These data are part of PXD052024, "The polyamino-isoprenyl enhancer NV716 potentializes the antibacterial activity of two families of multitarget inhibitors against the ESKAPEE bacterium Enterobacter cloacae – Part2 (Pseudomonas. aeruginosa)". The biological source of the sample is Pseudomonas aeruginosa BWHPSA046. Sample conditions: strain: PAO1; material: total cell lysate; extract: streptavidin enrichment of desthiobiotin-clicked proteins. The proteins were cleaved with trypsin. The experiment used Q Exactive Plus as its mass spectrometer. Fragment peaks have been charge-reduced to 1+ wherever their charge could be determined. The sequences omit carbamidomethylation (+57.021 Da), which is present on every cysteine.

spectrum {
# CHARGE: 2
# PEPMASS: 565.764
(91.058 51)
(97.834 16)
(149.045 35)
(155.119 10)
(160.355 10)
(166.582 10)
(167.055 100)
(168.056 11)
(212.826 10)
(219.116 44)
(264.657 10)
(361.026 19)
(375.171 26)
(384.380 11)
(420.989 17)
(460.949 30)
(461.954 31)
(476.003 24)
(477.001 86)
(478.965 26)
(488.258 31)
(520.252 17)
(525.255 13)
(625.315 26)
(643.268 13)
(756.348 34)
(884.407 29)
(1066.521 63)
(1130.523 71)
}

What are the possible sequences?
M(ox)VQMHANQR
Match confidence: high, 99%

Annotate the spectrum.
y4 (488.258), y5 (625.315), y6 (756.348), y7 (884.407), b3 (375.171), b5 (643.268), a2 (219.116), precursor (1130.523)

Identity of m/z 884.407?
The ion observed at m/z 884.407 is y7. It represents the last 7 residues (QMHANQR), charge 1+.